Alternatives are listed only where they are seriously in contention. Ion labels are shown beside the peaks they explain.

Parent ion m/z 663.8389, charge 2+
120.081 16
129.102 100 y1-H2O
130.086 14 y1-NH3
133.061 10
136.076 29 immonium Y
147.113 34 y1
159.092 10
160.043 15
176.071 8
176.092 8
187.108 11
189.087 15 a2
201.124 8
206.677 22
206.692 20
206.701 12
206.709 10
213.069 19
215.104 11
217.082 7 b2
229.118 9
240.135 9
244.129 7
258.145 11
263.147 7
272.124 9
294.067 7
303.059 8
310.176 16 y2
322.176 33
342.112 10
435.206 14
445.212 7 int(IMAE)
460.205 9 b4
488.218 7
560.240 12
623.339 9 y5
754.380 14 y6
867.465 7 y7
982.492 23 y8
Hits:
* SEKDIMAEIYK, 0.99
Modified residues: none
Mass error: +7.2 ppm
Matched intensity: 47%
Backbone bonds with an ion: 7 of 10
Protein match: Cathepsin B (CTSB, P07858)
Neutral mass: 1325.663 Da
Specificity: one end was not made by the enzyme
Stretches of unproven order: S1-E2, A7-I9

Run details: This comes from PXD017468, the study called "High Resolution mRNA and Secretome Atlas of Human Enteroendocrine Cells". Origin (species): Homo sapiens. Digestion enzyme: trypsin. Instrument and fragmentation method: Q Exactive HF, HCD.